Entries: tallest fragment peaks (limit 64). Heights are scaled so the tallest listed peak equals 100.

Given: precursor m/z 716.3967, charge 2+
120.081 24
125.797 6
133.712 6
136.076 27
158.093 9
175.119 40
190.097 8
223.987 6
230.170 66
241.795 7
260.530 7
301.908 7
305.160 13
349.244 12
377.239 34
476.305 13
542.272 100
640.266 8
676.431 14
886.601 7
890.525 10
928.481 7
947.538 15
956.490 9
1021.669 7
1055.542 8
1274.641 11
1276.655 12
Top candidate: (tmt)-FVSLVDGYFR (99%)
Mods: a TMT 6/10/11-plex tag on the N-terminus
Calculated mass: 1430.7761 Da
Precursor error: +1.9 ppm
Backbone bonds with an ion: 6 of 9
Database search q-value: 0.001
Measured neutral mass: 1430.779 Da
Termini: one end was not made by the enzyme
Annotated peaks:
m/z 120.081: imm(F)
m/z 136.076: imm(Y)
m/z 158.093: y1-NH3+
m/z 175.119: y1+
m/z 230.170: whole tag
m/z 305.160: y2-NH3+
m/z 349.244: a1+
m/z 377.239: b1+
m/z 476.305: b2+
m/z 542.272: y4+
m/z 640.266: y5-NH3+
m/z 676.431: b4+
m/z 890.525: b6+
m/z 947.538: b7+
m/z 956.490: y8+
m/z 1055.542: y9+

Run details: Species sampled: Homo sapiens. Sample details: material: lysate mix of HEK293, K-562, HepG2 cells and placenta; method: kinobeads pull-down, TMT labelled. Proteins were cut into peptides with trypsin.